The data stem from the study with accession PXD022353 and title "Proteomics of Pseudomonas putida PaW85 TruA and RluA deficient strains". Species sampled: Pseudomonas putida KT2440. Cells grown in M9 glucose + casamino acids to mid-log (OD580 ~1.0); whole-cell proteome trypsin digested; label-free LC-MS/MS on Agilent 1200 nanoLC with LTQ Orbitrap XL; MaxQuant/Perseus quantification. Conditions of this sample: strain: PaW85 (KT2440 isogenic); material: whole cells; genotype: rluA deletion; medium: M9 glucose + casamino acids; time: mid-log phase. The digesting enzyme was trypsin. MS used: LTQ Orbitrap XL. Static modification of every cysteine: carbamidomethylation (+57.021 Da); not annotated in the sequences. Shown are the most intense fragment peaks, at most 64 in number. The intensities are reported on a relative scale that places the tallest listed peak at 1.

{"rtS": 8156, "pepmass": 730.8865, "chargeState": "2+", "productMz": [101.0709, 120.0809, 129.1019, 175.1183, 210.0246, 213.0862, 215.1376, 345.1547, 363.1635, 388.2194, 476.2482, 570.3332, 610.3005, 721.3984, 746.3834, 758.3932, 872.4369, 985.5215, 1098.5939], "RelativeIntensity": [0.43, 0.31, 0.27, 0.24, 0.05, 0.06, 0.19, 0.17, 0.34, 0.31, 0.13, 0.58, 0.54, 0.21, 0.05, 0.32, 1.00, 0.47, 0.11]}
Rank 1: FSQLINGMPAGAVR (prob. 90%)
Modifications: none
Formula: C64H105N19O18S
Monoisotopic mass: 1459.7606 Da
Cleavages seen: 6 of 13
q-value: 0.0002
Protein: Exopolyphosphatase (ppx, Q88CG5)
Protein positions: 71-84
Taxon: Pseudomonas putida
Measured neutral mass: 1459.758 Da
Order taken from the database: F1-Q3, G7-M8, P9-V13
Marked peaks:
- 101.0709: Q immonium
- 120.0809: F immonium
- 175.1183: y1
- 345.1547: b3-H2O
- 363.1635: b3
- 476.2482: b4
- 570.3332: y6
- 758.3932: y8
- 872.4369: y9
- 985.5215: y10
- 1098.5939: y11